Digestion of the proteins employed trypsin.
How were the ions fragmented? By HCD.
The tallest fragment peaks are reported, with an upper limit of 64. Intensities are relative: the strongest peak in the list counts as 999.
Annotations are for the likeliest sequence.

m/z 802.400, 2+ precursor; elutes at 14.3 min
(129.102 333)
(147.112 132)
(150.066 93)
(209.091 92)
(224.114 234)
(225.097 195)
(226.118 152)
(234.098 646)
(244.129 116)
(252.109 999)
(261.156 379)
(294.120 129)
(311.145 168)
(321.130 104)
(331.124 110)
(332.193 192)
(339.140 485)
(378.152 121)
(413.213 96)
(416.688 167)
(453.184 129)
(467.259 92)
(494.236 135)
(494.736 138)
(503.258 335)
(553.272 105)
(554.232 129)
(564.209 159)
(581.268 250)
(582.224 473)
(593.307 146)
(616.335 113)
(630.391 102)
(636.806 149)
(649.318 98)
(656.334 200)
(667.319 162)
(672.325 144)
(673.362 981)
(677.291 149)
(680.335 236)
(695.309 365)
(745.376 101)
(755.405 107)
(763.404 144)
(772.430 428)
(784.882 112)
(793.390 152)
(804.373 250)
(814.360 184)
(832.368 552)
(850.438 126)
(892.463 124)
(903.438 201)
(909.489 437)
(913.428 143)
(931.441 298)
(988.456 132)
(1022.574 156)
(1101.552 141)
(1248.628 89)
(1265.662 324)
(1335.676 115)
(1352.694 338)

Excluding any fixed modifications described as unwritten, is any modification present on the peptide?
No.

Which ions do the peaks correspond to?
129.102: y1-H2O | 147.112: y1 | 224.114: a3 | 225.097: int. HS | 234.098: b3-H2O | 244.129: y2-NH3 | 252.109: b3 | 261.156: y2 | 311.145: a4 | 321.130: b4-H2O | 331.124: int. SGGE | 332.193: y3 | 339.140: b4 | 378.152: b5-H2O | 416.688: b9²⁺ | 453.184: b6 | 494.736: b11²⁺ | 503.258: y5 | 554.232: a7 | 564.209: b7-H2O | 582.224: b7 | 616.335: y6 | 636.806: b14²⁺ | 656.334: y7-NH3 | 667.319: a8 | 672.325: b15²⁺ | 673.362: y7 | 677.291: b8-H2O | 695.309: b8 | 745.376: y15²⁺ | 755.405: y8-NH3 | 772.430: y8 | 793.390: prec-H2O²⁺ | 804.373: a9 | 814.360: b9-H2O | 832.368: b9 | 892.463: y9-NH3 | 903.438: a10 | 909.489: y9 | 913.428: b10-H2O | 931.441: b10 | 988.456: b11 | 1022.574: y10 | 1101.552: b12 | 1248.628: y13-NH3 | 1265.662: y13 | 1335.676: y14-NH3 | 1352.694: y14

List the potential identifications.
GGHSGGEIHVGLGNANK (99%)

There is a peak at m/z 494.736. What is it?
m/z 494.736 is assigned as b11²⁺, that is, the first 11 residues (GGHSGGEIHVG), charge 2+.

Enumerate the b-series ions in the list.
b3, b4, b6, b7, b8, b9, b10, b11, b12, b14 and b15.

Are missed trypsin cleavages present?
Missed cleavages: none.

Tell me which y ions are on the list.
y1, y2, y3, y5, y6, y7, y8, y9, y10, y13, y14 and y15.